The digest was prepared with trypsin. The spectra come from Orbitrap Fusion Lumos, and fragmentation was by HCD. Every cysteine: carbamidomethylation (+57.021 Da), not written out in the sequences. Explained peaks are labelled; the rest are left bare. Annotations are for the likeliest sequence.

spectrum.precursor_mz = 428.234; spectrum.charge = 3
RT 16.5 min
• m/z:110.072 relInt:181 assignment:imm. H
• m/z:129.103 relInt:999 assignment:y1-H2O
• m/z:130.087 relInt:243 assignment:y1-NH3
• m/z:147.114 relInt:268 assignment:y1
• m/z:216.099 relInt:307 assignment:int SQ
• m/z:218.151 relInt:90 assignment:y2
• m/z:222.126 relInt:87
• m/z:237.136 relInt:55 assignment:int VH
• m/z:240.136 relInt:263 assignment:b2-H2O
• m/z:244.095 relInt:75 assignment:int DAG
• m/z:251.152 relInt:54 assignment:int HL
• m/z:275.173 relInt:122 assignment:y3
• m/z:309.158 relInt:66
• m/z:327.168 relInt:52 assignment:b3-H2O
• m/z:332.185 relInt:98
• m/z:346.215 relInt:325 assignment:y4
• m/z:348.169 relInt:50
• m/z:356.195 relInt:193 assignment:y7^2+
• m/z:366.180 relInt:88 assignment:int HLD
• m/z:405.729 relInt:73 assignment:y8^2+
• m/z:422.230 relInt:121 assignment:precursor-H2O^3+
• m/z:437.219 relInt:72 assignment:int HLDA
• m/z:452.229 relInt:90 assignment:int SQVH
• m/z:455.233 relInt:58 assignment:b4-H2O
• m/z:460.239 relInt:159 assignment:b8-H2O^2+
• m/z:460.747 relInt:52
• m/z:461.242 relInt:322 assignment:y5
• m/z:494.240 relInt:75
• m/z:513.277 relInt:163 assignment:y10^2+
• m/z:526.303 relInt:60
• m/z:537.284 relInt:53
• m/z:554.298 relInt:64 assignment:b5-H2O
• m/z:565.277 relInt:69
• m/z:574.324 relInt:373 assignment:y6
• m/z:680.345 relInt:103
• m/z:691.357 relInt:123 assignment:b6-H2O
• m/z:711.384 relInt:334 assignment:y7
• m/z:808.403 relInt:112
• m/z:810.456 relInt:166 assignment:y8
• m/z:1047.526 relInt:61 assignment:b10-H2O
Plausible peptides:
- EKSQVHLDAGAK (prob. 99%)
Molecular formula: C54H91N17O19
Calculated monoisotopic mass: 1281.6677 Da
Neutral mass: 1281.680 Da